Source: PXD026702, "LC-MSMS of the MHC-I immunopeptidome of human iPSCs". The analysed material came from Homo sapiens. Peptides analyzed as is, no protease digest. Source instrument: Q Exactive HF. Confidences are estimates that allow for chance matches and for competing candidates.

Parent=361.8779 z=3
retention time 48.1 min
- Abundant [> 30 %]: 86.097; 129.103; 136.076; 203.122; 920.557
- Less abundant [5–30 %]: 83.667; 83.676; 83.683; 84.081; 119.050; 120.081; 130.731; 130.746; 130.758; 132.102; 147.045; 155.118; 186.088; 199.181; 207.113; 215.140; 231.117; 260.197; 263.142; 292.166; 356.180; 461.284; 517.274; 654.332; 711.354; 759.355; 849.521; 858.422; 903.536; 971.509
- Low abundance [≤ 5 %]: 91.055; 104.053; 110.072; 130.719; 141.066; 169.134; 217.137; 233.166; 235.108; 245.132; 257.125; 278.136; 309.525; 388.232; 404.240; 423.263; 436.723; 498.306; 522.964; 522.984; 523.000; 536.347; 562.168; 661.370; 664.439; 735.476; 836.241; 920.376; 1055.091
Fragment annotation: 132.102 y_1 +L; 260.197 y_2 +K; 423.263 y_3 +Y; 536.347 y_4 +I; 664.439 y_5 +K; 735.476 y_6 +A; 849.521 y_7 +N; 920.557 y_8 +A; 235.108 b_2 +YA; 661.370 b_6; 903.536 y_8-NH3; 207.113 a_2; 257.125 int ANA; 84.081 K-NH3 immonium; 86.097 L/I immonium; 136.076 Y immonium
Plausible peptides:
- YANAKIYKL (99%)
Mods: none | Matched intensity: 37% | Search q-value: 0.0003 | Source protein: Eukaryotic translation initiation factor 2 subunit 3 (EIF2S3, P41091) | Position in protein: 83-91